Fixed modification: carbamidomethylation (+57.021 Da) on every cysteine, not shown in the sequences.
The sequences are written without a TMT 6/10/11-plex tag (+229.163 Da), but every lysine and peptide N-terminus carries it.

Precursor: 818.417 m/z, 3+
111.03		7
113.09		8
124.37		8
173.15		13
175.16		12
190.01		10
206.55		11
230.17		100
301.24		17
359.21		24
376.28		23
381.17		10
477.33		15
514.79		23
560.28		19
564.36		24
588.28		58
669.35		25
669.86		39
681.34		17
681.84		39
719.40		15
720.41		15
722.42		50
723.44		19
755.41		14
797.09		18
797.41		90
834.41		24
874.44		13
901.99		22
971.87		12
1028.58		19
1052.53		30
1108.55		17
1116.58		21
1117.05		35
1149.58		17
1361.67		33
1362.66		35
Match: ENDM(ox)KPPDNTDSASTK
Conf.: firm, 99%
Formula: C93[13C]12H172N23[15N]3O38S
Calculated mass: 2452.2360 Da
Share of listed intensity explained: 46%
Cleavages seen: 8 of 15
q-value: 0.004
From protein: G protein-regulated inducer of neurite outgrowth 1 (Gprin1, Q3UNH4)
Residues: 230-245
Observed mass: 2452.229 Da
Residues whose order the peaks leave open: N2-D3, M4-K5, P6-D8, N9-D11, S12-A13
Assigned peaks: 230.17: cleaved tag, 359.21: b1, 376.28: y1, 477.33: y2, 560.28: a3, 564.36: y3, 588.28: b3, 681.34: y11(2+), 722.42: y5, 797.09: p-CH4SO(3+), 1028.58: b5-CH4SO, 1052.53: y8, 1361.67: y11, 1362.66: y11 13C

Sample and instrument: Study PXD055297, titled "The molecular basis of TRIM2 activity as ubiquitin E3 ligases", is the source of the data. The study's record names Homo sapiens and Mus musculus. The study identifies ubiquitination substrates of the E3 ligase TRIM2 with ubiquitin-specific proximity labelling and TMT proteomics in transfected HEK293-T cells, maps TMEM106B ubiquitination sites and interactors, and profiles the full proteome of wild type versus TRIM2/TRIM3 double knockout mouse stem cell-derived neurons. Cleavage enzyme: trypsin. Peptides were fragmented with HCD.